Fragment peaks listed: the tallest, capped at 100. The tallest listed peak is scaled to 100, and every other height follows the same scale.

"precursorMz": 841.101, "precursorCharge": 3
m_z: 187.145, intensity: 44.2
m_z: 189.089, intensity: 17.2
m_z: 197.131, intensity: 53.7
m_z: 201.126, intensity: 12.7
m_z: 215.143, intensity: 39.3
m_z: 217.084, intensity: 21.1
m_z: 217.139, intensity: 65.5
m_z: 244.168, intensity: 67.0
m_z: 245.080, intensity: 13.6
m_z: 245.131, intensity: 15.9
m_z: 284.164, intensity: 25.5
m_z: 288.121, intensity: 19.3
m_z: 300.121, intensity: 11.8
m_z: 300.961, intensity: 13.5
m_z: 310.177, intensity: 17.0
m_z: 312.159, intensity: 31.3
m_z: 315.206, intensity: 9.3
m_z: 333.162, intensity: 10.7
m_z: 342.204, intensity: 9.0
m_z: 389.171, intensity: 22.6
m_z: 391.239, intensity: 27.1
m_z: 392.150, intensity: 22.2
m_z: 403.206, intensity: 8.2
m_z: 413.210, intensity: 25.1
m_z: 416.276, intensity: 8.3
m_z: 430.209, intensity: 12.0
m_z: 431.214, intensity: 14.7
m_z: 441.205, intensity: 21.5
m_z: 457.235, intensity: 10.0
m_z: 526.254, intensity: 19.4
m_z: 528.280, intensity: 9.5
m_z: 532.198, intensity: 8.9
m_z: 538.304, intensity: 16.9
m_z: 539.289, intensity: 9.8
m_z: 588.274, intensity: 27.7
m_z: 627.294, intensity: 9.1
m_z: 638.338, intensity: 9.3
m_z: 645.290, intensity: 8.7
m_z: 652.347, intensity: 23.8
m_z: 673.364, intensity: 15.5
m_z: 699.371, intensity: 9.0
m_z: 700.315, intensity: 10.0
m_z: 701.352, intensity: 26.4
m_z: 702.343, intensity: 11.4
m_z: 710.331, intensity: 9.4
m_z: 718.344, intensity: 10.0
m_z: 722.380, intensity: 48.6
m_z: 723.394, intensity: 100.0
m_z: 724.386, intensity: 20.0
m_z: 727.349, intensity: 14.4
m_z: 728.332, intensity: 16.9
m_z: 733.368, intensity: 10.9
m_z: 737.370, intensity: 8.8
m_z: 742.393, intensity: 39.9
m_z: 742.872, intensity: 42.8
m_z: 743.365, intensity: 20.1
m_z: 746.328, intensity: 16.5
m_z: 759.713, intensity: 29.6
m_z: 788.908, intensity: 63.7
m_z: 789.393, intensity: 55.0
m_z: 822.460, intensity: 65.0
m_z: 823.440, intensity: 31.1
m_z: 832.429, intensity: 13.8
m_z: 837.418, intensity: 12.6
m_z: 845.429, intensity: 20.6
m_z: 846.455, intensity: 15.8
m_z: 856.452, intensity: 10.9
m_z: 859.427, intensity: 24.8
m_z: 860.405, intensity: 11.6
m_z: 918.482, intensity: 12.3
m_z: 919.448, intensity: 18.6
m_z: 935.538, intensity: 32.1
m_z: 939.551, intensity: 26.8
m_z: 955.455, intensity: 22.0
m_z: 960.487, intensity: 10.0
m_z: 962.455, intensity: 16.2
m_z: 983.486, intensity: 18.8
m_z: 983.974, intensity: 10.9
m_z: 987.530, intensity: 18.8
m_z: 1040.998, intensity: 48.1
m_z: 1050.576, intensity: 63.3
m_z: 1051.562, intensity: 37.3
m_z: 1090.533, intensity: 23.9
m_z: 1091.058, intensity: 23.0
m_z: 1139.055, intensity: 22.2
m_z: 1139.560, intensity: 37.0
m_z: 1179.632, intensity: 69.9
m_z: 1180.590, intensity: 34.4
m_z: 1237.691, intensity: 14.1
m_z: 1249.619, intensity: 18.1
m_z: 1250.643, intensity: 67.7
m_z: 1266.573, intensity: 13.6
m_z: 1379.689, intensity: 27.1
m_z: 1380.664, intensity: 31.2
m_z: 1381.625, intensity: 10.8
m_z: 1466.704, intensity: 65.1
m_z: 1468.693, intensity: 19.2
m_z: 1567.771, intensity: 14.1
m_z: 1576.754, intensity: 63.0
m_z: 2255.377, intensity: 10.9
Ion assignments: 310.177 -> y2, 526.254 -> y4, 722.380 -> y6, 859.427 -> y7, 987.530 -> y8, 1249.619 -> y10, 1380.664 -> y11, 1576.754 -> y13, 788.908 -> y13^2, 845.429 -> y14^2, 983.486 -> y16^2, 1040.998 -> y17^2, 1090.533 -> y18^2, 1139.055 -> y19^2, 759.713 -> y19^3, 245.131 -> b2, 217.139 -> a2, 701.352 -> int. PVDEFL, 1139.560 -> y19^2 M+1
Proposed peptide: MLPVDEFLPVMFDKHPVSEYK (0.99)
PTMs: none; Calculated mass: 2520.2433 Da; Matched intensity: 25%; Backbone bonds with an ion: 13 of 20; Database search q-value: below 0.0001; Protein match: Procollagen galactosyltransferase 1 (COLGALT1, Q8NBJ5); Neutral mass: 2520.281 Da
Probable second peptide in the scan: ITSEAEDLVANFFPK [z=2] - 431.214 -> b4, 538.304 -> y4, 652.347 -> y5, 935.538 -> y8, 1250.643 -> y11, 1379.689 -> y12, 1567.771 -> y14

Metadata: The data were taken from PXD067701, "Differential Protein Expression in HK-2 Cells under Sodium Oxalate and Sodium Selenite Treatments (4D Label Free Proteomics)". The material is from Homo sapiens. Experimental condition: strain: HK-2; material: cells. Digestion was done with trypsin. Mass spectrometer: Q Exactive. Fragmentation method: HCD.